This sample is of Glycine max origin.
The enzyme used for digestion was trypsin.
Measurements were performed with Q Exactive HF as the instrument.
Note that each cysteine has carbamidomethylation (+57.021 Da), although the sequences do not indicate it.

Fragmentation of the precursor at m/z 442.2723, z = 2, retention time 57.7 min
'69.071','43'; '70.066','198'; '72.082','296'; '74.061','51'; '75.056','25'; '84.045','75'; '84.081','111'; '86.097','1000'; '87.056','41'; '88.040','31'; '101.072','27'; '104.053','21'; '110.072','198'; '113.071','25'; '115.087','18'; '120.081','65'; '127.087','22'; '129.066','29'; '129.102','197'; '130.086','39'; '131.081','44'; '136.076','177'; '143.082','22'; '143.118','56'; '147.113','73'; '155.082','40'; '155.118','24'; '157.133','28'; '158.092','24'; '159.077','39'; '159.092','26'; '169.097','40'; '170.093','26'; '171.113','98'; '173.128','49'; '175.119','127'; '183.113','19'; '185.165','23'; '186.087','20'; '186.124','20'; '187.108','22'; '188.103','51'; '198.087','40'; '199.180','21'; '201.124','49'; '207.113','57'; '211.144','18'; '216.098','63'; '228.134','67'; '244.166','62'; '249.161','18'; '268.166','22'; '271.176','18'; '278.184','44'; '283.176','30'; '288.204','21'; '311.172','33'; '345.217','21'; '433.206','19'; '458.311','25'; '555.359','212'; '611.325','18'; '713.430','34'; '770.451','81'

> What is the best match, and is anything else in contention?
IGGTPAVIR
Reliability: confident

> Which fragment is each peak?
imm. L/I = 86.097 | imm. V = 72.082 | y5 = 555.359 | imm. P = 70.066 | y1 = 175.119 | b2 = 171.113 | y8 = 770.451 | b3 = 228.134 | internal-GGT = 216.098 | a2 = 143.118 | imm. T = 74.061 | internal-GT-CO = 131.081 | y5²⁺ = 278.184 | internal-PA = 169.097 | internal-GGT-H2O = 198.087 | internal-GT = 159.077 | y7 = 713.430 | b4-H2O = 311.172 | y4 = 458.311 | y1-NH3 = 158.092 | internal-PAV = 268.166 | y2 = 288.204 | y2-NH3 = 271.176

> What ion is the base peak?
The signal at m/z 86.097 is annotated imm. L/I: the immonium ion of leucine or isoleucine.

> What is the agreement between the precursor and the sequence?
Referenced to the computed m/z of 442.2716, the error is +1.5 ppm.

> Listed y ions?
y1, y2, y4, y5, y7 and y8.

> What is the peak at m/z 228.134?
What appears at m/z 228.134 is b3, namely the first 3 residues (IGG), charge 1+.